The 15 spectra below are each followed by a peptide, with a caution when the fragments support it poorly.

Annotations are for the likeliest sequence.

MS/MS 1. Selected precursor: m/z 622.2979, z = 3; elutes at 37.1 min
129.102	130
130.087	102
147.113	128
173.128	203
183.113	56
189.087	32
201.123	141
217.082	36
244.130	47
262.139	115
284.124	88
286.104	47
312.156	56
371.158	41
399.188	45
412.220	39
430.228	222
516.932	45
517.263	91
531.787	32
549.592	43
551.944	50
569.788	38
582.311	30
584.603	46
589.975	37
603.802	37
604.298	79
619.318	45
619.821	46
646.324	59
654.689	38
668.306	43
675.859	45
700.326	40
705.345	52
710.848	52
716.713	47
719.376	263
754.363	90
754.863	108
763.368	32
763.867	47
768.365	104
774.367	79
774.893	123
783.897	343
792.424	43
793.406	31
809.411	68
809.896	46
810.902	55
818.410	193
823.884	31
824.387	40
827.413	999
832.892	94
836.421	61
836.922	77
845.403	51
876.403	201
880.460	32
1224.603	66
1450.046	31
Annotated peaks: 147.113 y1 +K, 262.139 y2 +D, 430.228 y4 +PA, 517.263 y5 +S, 604.298 y6 +S, 705.345 y7 +T, 668.306 y12^2, 768.365 y14^2 +SL, 832.892 y15^2 +E, 876.403 y16^2 +S, 584.603 y16^3, 201.123 b2 +IS, 129.102 y1-18, 130.087 y1-17, 244.130 y2-18, 412.220 y4-18, 774.367 y8-98, 845.403 y9-98, 569.788 y11-98^2, 619.318 y12-98^2, 675.859 y13-98^2, 719.376 y14-98^2, 783.897 y15-98^2, 823.884 y15-18^2, 824.387 y15-17^2, 827.413 y16-98^2, 183.113 b2-18, 312.156 b3-18, 399.188 b4-18, 531.787 b10-98^2, 582.311 b11-98^2, 810.902 b16-98^2, 173.128 a2, 189.087 int(TS), 217.082 int(SE), 284.124 int(PAD), 371.158 int(SPAD), 619.821 y12-98^2 isotope
Candidate peptides:
1) ISESLVRHAS(+79.97)TSSPADK (prob. 0.98)
Modified residues: phosphorylation on S10

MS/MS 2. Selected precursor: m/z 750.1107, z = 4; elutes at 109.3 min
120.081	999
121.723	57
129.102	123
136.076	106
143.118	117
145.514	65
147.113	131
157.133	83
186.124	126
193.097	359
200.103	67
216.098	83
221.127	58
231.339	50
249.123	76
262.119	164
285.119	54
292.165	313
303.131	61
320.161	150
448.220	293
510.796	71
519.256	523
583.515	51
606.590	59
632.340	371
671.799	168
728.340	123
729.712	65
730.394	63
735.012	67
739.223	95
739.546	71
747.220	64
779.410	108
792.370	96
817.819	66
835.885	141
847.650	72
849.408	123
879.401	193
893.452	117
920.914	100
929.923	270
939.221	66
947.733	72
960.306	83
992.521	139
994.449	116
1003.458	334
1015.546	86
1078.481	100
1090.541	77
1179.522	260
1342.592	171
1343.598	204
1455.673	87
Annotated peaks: 147.113 y1 +K, 849.408 y7, 1078.481 y9 +ND, 1179.522 y10 +T, 1342.592 y11 +Y, 671.799 y11^2, 1455.673 y12 +L, 728.340 y12^2, 792.370 y13^2 +Q, 835.885 y14^2 +S, 879.401 y15^2 +S, 929.923 y16^2 +T, 1003.458 y17^2 +F, 320.161 b2 +(+57.02)-YV, 448.220 b3 +Q, 519.256 b4 +A, 632.340 b5 +L, 779.410 b6 +F, 893.452 b7 +N, 992.521 b8 +V, 129.102 y1-18, 920.914 y16-18^2, 994.449 y17-18^2, 193.097 a1, 292.165 a2, 200.103 int(QA), 216.098 int(SQ), 221.127 int(FT-28), 249.123 int(FT), 262.119 int(FN), 285.119 int(SSQ-18), 303.131 int(SSQ), 120.081 Imm-F, 136.076 Imm-Y, 1343.598 y11 isotope
Candidate peptides:
1) (+57.02)-YVQALFNVFTSSQLYTNDSDERNTK (prob. 0.75)

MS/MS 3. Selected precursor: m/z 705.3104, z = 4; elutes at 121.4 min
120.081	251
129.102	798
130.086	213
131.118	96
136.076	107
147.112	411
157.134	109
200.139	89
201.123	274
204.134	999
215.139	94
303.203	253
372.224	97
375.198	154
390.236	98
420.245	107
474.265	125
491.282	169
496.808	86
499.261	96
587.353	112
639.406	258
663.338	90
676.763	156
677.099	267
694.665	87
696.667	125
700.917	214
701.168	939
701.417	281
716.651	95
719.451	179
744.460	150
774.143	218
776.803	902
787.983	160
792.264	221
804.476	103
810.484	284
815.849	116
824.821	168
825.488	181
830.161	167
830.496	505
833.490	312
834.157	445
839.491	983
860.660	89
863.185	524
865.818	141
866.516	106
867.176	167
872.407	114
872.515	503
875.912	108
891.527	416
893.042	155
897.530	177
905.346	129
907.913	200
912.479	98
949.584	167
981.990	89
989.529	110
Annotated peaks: 147.112 y1 +K, 375.198 y3 +NN, 474.265 y4 +V, 587.353 y5 +L, 815.849 y14^2, 907.913 y16^2 +AL, 792.264 b6, 905.346 b7 +L, 129.102 y1-18, 130.086 y1-17, 875.912 y16-64^2
Candidate peptides:
1) IC(+57.02)QDC(+57.02)DLVALLEDDSGM(+15.99)ELLVNNK with a calcium ion in place of two protons (+37.947 Da); the site is not settled (prob. 0.40)

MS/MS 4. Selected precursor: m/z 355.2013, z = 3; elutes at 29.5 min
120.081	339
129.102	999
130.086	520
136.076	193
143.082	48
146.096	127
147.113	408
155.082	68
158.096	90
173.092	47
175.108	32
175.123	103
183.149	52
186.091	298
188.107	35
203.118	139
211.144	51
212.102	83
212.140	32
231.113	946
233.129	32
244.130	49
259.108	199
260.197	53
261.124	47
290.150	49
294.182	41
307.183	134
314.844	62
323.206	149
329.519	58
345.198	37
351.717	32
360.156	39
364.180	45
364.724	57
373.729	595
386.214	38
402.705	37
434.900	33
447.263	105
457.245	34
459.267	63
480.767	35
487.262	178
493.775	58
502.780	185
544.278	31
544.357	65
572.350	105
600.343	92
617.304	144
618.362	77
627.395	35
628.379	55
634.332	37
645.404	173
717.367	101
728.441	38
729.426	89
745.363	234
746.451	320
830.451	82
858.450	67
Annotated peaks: 147.113 y1 +K, 260.197 y2 +I, 544.357 y4 +RQ, 645.404 y5 +T, 323.206 y5^2, 746.451 y6 +T, 373.729 y6^2, 447.263 y7^2 +F, 402.705 b7^2, 129.102 y1-18, 130.086 y1-17, 627.395 y5-18, 628.379 y5-17, 728.441 y6-18, 729.426 y6-17, 364.724 y6-18^2, 143.082 a2, 290.150 a3, 386.214 int(TRQ), 487.262 int(TTRQ), 120.081 Imm-F
Candidate peptides:
1) ST(-18.01)FTTRQIK (prob. 0.55)
2) S(-18.01)TFTTRQIK (prob. 0.35)
The site of the modification is ambiguous.

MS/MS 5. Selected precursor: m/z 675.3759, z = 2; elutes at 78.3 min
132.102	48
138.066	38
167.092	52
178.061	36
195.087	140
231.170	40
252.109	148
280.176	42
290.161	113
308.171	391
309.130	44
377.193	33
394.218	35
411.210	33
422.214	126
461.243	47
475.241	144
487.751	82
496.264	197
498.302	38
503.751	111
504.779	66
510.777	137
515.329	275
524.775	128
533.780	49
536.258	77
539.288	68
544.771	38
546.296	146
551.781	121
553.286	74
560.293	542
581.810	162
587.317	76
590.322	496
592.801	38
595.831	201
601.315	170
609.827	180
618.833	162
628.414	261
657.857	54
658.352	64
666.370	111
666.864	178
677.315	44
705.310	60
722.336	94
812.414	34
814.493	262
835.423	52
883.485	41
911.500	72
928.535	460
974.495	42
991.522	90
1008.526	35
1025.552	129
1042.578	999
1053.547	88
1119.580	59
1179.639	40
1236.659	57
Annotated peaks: 132.102 y1 +L, 231.170 y2 +V, 515.329 y4 +RQ, 628.414 y5 +L, 814.493 y6 +W, 928.535 y7 +N, 1042.578 y8 +N, 1179.639 y9 +H, 590.322 y9^2, 1236.659 y10 +G, 618.833 y10^2, 308.171 b3 +LGH, 422.214 b4 +N, 536.258 b5 +N, 722.336 b6 +W, 835.423 b7 +L, 991.522 b8 +R, 496.264 b8^2, 1119.580 b9 +Q, 560.293 b9^2, 609.827 b10^2 +V, 498.302 y4-17, 1025.552 y8-17, 581.810 y9-17^2, 290.161 b3-18, 705.310 b6-17, 974.495 b8-17, 487.751 b8-17^2, 551.781 b9-17^2, 601.315 b10-17^2, 280.176 a3, 394.218 a4, 666.370 precursor-18^2, 666.864 precursor-17^2, 167.092 int(GH-28), 195.087 int(GH), 252.109 int(HN), 309.130 int(GHN)
Candidate peptides:
1) LGHNNWLRQVL (prob. 0.99)
Modified residues: none
Termini: one end was not made by the enzyme

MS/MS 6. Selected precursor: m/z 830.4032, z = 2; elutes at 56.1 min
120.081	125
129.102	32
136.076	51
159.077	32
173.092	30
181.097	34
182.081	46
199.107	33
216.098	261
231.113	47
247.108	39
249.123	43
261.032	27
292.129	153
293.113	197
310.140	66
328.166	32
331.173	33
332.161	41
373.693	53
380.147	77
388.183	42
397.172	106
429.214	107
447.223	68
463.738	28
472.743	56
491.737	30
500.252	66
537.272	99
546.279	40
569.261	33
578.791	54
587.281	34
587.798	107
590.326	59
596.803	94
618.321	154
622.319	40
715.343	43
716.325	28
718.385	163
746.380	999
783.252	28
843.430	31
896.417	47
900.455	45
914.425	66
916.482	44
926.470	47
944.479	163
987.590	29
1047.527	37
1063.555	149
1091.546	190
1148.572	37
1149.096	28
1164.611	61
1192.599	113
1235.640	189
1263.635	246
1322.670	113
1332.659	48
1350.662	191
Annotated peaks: 182.081 y1 +Y, 310.140 y2 +Q, 397.172 y3 +S, 569.261 y5 +TA, 716.325 y6 +F, 914.425 y8 +PT, 331.173 b3 +SSR, 618.321 b6 +TSV, 746.380 b7 +Q, 373.693 b7^2, 843.430 b8 +P, 944.479 b9 +T, 472.743 b9^2, 1091.546 b10 +F, 546.279 b10^2, 1192.599 b11 +T, 596.803 b11^2, 1263.635 b12 +A, 1350.662 b13 +S, 292.129 y2-18, 293.113 y2-17, 380.147 y3-17, 896.417 y8-18, 926.470 b9-18, 463.738 b9-18^2, 537.272 b10-18^2, 587.798 b11-18^2, 1332.659 b13-18, 590.326 a6, 718.385 a7, 916.482 a9, 1063.555 a10, 1235.640 a12, 1322.670 a13, 159.077 int(AS), 173.092 int(TA), 181.097 int(PT-18), 199.107 int(PT), 216.098 int(SQ), 231.113 int(TF-18), 249.123 int(TF), 388.183 int(TASQ), 447.223 int(PTFT), 120.081 Imm-F, 136.076 Imm-Y
Candidate peptides:
1) SSRTSVQPTFTASQY (prob. 0.99)
Modified residues: none
Termini: one end was not made by the enzyme

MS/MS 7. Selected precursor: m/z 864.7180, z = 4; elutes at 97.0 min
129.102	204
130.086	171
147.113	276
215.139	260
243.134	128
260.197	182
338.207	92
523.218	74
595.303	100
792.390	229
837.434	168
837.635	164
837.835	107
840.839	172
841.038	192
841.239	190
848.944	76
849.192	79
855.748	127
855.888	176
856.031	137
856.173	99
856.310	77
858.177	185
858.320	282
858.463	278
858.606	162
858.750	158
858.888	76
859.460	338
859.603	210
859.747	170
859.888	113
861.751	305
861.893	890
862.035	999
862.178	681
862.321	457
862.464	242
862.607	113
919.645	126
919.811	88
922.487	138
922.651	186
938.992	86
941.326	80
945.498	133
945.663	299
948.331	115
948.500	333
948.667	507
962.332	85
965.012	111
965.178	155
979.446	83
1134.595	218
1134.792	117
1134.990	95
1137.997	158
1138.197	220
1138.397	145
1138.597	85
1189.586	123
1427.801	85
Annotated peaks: 147.113 y1 +K, 523.218 y4 +SEC(+57.02), 979.446 y8, 1189.586 y10 +PL, 595.303 y10^2, 792.390 y14^2, 243.134 b2 +EI, 129.102 y1-18, 130.086 y1-17, 338.207 b3-18, 215.139 a2
Candidate peptides:
1) EILAADLIPPRLSVKPSAPPAEPLTQQVSEC(+57.02)K as its M+1 isotope (prob. 0.60)

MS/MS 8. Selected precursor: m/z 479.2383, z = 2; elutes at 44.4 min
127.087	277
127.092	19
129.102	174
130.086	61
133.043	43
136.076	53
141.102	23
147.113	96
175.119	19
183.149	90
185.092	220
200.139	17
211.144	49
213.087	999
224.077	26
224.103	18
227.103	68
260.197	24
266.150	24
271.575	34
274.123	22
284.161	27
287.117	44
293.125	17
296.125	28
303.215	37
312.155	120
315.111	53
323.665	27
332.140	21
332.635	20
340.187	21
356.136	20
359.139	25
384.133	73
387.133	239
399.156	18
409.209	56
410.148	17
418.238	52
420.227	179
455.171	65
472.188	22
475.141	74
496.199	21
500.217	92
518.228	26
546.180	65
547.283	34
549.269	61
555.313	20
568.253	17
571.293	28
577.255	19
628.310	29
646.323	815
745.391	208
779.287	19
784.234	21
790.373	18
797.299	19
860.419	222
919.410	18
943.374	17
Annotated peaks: 147.113 y1 +K, 260.197 y2 +L, 420.227 y3 +C(+57.02), 549.269 y4 +E, 646.323 y5 +P, 323.665 y5^2, 745.391 y6 +V, 860.419 y7 +D, 213.087 b2 +PD, 312.155 b3 +V, 409.209 b4 +P, 129.102 y1-18, 130.086 y1-17, 628.310 y5-18, 185.092 a2, 284.161 a3, 227.103 int(PE), 274.123 int(C(+57.02)L), 387.133 int(PEC(+57.02)), 500.217 int(PEC(+57.02)L), 133.043 Imm-C(cam)
Candidate peptides:
1) PDVPEC(+57.02)LK (prob. 0.99)
Modified residues: carbamidomethylation on C6
Termini: one end was not made by the enzyme

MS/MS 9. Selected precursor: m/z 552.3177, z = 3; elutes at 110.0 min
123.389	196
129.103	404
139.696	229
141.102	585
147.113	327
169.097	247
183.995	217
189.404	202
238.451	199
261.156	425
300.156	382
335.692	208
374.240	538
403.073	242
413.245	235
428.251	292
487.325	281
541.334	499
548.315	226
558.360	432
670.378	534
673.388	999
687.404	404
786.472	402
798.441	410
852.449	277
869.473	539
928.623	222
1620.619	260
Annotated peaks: 147.113 y1 +K, 261.156 y2 +N, 374.240 y3 +L, 487.325 y4 +I, 558.360 y5 +A, 673.388 y6 +D, 786.472 y7 +L, 428.251 b3 +(+57.02)-KLE, 541.334 b4 +I, 670.378 b5 +E, 335.692 b5^2, 798.441 b6 +Q, 869.473 b7 +A, 129.103 y1-18, 141.102 b2-18^2, 852.449 b7-17, 300.156 int(ALD)
Candidate peptides:
1) (+57.02)-KLEIEQALDAILNK (prob. 0.60)
2) KLE(+57.02)IEQALDAILNK (prob. 0.10)
The site of the modification is ambiguous.

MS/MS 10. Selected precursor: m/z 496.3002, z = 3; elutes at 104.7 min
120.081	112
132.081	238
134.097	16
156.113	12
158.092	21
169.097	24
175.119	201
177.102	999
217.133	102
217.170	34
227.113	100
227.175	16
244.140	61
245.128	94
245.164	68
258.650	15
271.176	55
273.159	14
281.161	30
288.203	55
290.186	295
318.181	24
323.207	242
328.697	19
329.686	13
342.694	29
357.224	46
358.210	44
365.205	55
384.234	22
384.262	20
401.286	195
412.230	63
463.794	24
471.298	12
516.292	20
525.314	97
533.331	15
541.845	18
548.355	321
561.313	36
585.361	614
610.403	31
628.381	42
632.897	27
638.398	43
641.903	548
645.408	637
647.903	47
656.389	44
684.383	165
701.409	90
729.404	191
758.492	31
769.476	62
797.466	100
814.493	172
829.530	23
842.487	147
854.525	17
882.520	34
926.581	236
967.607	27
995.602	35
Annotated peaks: 175.119 y1 +R, 288.203 y2 +L, 401.286 y3 +I, 548.355 y4 +F, 645.408 y5 +P, 323.207 y5^2, 758.492 y6 +L, 829.530 y7 +A, 926.581 y8 +P, 463.794 y8^2, 541.845 y9^2 +R, 585.361 y10^2 +S, 641.903 y11^2 +L, 318.181 b2 +(+57.02)-FL, 561.313 b4 +SR, 281.161 b4^2, 329.686 b5^2 +P, 729.404 b6 +A, 365.205 b6^2, 842.487 b7 +L, 158.092 y1-17, 271.176 y2-17, 384.262 y3-17, 628.381 y5-17, 533.331 y9-17^2, 632.897 y11-18^2, 177.102 a1, 290.186 a2, 701.409 a6, 814.493 a7, 169.097 int(PA), 217.133 int(PF-28), 227.175 int(IL), 244.140 int(SR), 245.128 int(PF), 357.224 int(LSR), 358.210 int(LPF), 412.230 int(SRPA), 471.298 int(LPFI), 120.081 Imm-F
Candidate peptides:
1) (+57.02)-FLSRPALPFILR (prob. 0.85)
Modified residues: carbamidomethylation on the N-terminus

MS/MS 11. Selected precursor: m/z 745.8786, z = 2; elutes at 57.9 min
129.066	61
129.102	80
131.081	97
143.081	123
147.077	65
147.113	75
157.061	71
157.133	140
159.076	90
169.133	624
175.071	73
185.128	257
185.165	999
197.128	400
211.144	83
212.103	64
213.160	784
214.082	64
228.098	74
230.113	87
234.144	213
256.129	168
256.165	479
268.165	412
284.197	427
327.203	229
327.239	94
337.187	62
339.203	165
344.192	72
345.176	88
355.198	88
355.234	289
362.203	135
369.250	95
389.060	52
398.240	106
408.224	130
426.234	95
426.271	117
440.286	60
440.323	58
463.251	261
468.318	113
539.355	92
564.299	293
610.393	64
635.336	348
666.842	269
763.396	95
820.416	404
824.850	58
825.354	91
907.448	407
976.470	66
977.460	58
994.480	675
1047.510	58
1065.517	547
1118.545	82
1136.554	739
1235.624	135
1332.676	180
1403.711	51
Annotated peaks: 147.113 y1 +K, 234.144 y2 +S, 362.203 y3 +Q, 463.251 y4 +T, 564.299 y5 +T, 635.336 y6 +A, 763.396 y7 +Q, 820.416 y8 +G, 907.448 y9 +S, 994.480 y10 +S, 1065.517 y11 +A, 1136.554 y12 +A, 1235.624 y13 +V, 1332.676 y14 +P, 666.842 y14^2, 1403.711 y15 +A, 159.076 b2 +SA, 256.129 b3 +P, 355.198 b4 +V, 426.234 b5 +A, 129.102 y1-18, 344.192 y3-18, 345.176 y3-17, 976.470 y10-18, 977.460 y10-17, 1047.510 y11-18, 1118.545 y12-18, 337.187 b4-18, 408.224 b5-18, 131.081 a2, 327.203 a4, 398.240 a5, 143.081 int(AA), 147.077 int(SS-28), 157.061 int(SS-18), 169.133 int(PV-28), 175.071 int(SS), 197.128 int(PV), 212.103 int(TQ-18), 230.113 int(TQ), 268.165 int(APV), 339.203 int(APVA)
Candidate peptides:
1) SAPVAASSGQATTQSK (prob. 0.99)
Modified residues: none
Termini: one end was not made by the enzyme

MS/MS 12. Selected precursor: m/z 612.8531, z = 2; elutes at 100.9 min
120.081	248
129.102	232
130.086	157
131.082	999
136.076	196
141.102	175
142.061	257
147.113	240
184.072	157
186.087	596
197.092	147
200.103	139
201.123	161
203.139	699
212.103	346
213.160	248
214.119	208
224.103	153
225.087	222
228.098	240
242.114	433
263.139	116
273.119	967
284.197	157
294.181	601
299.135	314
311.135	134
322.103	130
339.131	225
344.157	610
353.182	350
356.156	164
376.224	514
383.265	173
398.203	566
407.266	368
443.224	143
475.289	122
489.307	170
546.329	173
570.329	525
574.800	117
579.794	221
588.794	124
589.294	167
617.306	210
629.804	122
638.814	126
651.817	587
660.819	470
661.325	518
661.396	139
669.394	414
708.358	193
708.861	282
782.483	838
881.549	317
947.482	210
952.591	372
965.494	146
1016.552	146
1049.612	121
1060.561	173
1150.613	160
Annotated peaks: 147.113 y1 +K, 294.181 y2 +F, 407.266 y3 +L, 570.329 y4 +Y, 669.394 y5 +V, 782.483 y6 +I, 881.549 y7 +V, 952.591 y8 +A, 273.119 b2 +(+57.02)-TN, 344.157 b3 +A, 443.224 b4 +V, 129.102 y1-18, 130.086 y1-17, 1049.612 y9-17, 131.082 a1, 284.197 int(AVI), 376.224 int(IVY), 383.265 int(AVIV), 475.289 int(VIVY), 489.307 int(IVYL), 120.081 Imm-F, 136.076 Imm-Y
Candidate peptides:
1) (+57.02)-TNAVIVYLFK (prob. 0.65)

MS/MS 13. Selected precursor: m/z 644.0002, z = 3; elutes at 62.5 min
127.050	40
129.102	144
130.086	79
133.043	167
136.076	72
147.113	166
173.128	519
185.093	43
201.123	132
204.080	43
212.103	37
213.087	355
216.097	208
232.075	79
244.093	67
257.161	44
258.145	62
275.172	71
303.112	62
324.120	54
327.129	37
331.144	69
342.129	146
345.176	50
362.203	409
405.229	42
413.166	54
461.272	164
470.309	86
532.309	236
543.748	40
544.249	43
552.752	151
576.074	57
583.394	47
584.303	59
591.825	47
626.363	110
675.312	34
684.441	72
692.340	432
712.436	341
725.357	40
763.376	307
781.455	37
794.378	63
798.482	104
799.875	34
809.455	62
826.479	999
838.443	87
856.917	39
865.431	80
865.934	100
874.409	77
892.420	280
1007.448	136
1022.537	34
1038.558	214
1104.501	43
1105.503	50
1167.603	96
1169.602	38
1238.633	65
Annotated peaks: 147.113 y1 +K, 275.172 y2 +Q, 362.203 y3 +S, 461.272 y4 +V, 532.309 y5 +A, 692.340 y6 +C(+57.02), 763.376 y7 +A, 892.420 y8 +E, 1007.448 y9 +D, 1104.501 y10 +P, 552.752 y10^2, 865.431 y15^2, 201.123 b2 +SL, 470.309 b4 +LR, 583.394 b5 +L, 712.436 b6 +E, 826.479 b7 +N, 1038.558 b9 +PD, 1167.603 b10 +E, 584.303 b10^2, 1238.633 b11 +A, 129.102 y1-18, 130.086 y1-17, 257.161 y2-18, 258.145 y2-17, 345.176 y3-17, 675.312 y6-17, 874.409 y8-18, 543.748 y10-18^2, 856.917 y15-17^2, 809.455 b7-17, 405.229 b7-17^2, 173.128 a2, 684.441 a6, 798.482 a7, 185.093 int(PD-28), 204.080 int(AC(+57.02)-28), 212.103 int(NP), 213.087 int(PD), 216.097 int(SQ), 232.075 int(AC(+57.02)), 244.093 int(EN), 303.112 int(AC(+57.02)A), 324.120 int(PDE-18), 327.129 int(NPD), 331.144 int(C(+57.02)AV), 342.129 int(PDE), 413.166 int(PDEA), 133.043 Imm-C(cam), 544.249 y10-18^2 isotope, 865.934 y15^2 isotope, 1105.503 y10 isotope
Candidate peptides:
1) SLLRLENPDEAC(+57.02)AVSQK (prob. 0.90)
Modified residues: carbamidomethylation on C12
Termini: one end was not made by the enzyme

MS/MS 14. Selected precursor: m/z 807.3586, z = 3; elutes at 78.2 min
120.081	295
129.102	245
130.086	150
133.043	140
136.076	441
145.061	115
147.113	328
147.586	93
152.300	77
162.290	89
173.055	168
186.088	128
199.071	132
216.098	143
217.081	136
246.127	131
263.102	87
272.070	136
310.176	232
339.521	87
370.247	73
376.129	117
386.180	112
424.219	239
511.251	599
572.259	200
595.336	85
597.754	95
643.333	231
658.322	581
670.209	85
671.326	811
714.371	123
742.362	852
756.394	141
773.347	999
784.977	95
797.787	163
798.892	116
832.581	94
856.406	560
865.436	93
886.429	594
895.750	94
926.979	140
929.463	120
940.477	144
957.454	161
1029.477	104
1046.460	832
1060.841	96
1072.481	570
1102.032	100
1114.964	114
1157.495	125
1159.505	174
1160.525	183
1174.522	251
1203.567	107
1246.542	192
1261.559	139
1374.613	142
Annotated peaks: 147.113 y1 +K, 310.176 y2 +Y, 424.219 y3 +N, 511.251 y4 +S, 658.322 y5 +F, 773.347 y6 +D, 886.429 y7 +I, 1046.460 y8 +C(+57.02), 1174.522 y9 +Q, 1261.559 y10 +S, 173.055 b1 +(+43.01)-E, 386.180 b3 +GR, 572.259 b4 +W, 671.326 b5 +V, 742.362 b6 +A, 856.406 b7 +N, 957.454 b8 +T, 1072.481 b9 +D, 1159.505 b10 +S, 1246.542 b11 +S, 1374.613 b12 +Q, 129.102 y1-18, 130.086 y1-17, 1157.495 y9-17, 145.061 a1, 643.333 a5, 714.371 a6, 929.463 a8, 186.088 int(AN), 199.071 int(TD-18), 216.098 int(NT), 217.081 int(TD), 263.102 int(DF), 376.129 int(SQC(+57.02)), 120.081 Imm-F, 133.043 Imm-C(cam), 136.076 Imm-Y
Candidate peptides:
1) (+43.01)-EGRWVANTDSSQC(+57.02)IDFSNYK (prob. 0.80)

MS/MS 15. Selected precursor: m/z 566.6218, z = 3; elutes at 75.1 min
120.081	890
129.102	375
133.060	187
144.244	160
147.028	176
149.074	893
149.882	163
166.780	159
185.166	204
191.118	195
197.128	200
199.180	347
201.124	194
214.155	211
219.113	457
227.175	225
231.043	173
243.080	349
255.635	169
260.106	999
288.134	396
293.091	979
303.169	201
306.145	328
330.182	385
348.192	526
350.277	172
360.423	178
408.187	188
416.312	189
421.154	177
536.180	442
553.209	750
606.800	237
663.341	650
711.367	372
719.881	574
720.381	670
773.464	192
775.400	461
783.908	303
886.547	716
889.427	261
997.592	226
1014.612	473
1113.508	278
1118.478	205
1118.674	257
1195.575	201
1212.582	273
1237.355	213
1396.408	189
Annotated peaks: 133.060 y1 +N, 293.091 y2 +C(+57.02), 553.209 y4 +PY, 1113.508 y8, 1212.582 y9 +V, 606.800 y9^2, 663.341 y10^2 +L, 719.881 y11^2 +I, 783.908 y12^2 +Q, 260.106 b2 +MQ, 536.180 y4-17, 711.367 y11-17^2, 775.400 y12-17^2, 243.080 b2-17, 199.180 int(IL-28), 227.175 int(IL), 421.154 int(PYC(+57.02)), 120.081 Imm-F, 720.381 y11^2 isotope
Candidate peptides:
1) MQILVERFKPYC(+57.02)N (prob. 0.99)
Modified residues: carbamidomethylation on C12
Termini: one end was not made by the enzyme

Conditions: Enzyme: trypsin. The instrument in this experiment was Orbitrap Exploris 480; ions were fragmented by HCD.